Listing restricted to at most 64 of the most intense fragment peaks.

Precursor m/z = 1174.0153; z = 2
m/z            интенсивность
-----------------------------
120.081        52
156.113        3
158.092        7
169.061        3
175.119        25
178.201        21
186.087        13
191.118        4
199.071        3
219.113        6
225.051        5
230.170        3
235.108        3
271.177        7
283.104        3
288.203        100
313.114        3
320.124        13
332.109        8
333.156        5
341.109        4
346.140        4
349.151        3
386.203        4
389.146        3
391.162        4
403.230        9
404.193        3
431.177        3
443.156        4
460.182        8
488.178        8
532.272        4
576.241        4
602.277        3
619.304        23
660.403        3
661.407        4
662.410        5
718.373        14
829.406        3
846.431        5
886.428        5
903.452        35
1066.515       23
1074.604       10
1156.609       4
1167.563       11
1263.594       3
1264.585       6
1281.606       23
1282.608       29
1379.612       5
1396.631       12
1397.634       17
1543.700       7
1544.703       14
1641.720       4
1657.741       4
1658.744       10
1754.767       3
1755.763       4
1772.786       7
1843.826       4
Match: GDFANANNFDNTYGQVSEDLR
Confidence: near certain, 99%
Calculated mass: 2346.0149 Da
Error: +0.5 ppm
Matched intensity: 79%
Backbone bonds with an ion: 17 of 20
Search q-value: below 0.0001
Protein match: Fibrinogen alpha chain (Fga, E9PV24)
Protein's organism: Mus musculus
Order taken from the database: G1-F3, N5-A6
Peak assignments:
mz,ion
120.081,imm. F
158.092,y1-NH3
175.119,y1
186.087,int(AN)
191.118,int(FA-CO)
219.113,int(FA)
271.177,y2-NH3
288.203,y2
320.124,b3
332.109,int(SED)
333.156,int(FAN)
349.151,int(YGQ)
386.203,y3-NH3
391.162,b4
403.230,y3
404.193,int(FANA)
431.177,int(VSED)
488.178,b5-NH3
532.272,y4
576.241,b6
602.277,y5-NH3
619.304,y5
718.373,y6
829.406,y7-NH3
846.431,y7
886.428,y8-NH3
903.452,y8
1066.515,y9
1167.563,y10
1263.594,y11-H2O
1264.585,y11-NH3
1281.606,y11
1282.608,y11 isotope
1379.612,y12-NH3
1396.631,y12
1397.634,y12 isotope
1543.700,y13
1657.741,y14
1754.767,y15-NH3
1755.763,y15-NH3 isotope

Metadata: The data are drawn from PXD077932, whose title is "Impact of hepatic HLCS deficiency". The sample under study is from Mus musculus. The sample: run type: fraction series; material: liver; genotype: Hlcs floxed; time: 24 h fasted; tmt mix: eGFP-injected control and iCre-injected Hlcs liver knockout; fraction: 14. Protease for the digest: trypsin. Acquired on Orbitrap Fusion Lumos with HCD.